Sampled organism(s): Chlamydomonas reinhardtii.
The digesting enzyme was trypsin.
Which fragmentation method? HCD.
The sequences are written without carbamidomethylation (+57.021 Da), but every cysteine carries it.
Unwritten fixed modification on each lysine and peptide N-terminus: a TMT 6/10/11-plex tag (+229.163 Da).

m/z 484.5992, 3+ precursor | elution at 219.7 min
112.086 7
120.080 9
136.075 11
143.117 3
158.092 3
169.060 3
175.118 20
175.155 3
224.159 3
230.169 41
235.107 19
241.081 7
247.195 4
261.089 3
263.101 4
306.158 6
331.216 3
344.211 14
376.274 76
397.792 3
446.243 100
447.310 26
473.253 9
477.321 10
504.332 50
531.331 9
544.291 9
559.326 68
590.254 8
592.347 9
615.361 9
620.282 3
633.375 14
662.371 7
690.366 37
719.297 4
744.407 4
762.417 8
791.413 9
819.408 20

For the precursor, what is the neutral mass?
1450.776 Da = 3 × (m/z − 1.00728).

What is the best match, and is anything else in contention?
TDIMEEGAK
Match confidence: very strong

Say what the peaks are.
y2^2	224.159
tag ion	230.169
ME internal	261.089
b1	331.216
y1	376.274
b2	446.243
y2	447.310
y3	504.332
a3	531.331
b3	559.326
y4-18	615.361
y4	633.375
a4	662.371
b4	690.366
y5-18	744.407
y5	762.417
a5	791.413
b5	819.408

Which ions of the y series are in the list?
y1, y2, y3, y4 and y5.

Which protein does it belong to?
Dynein alpha chain, flagellar outer arm (ODA11, Q39610), residues 1177 to 1185 (shared; other genes: 1).

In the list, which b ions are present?
b1, b2, b3, b4 and b5.

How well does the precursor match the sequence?
Compared with the calculated m/z (484.5987), the error amounts to +1.0 ppm.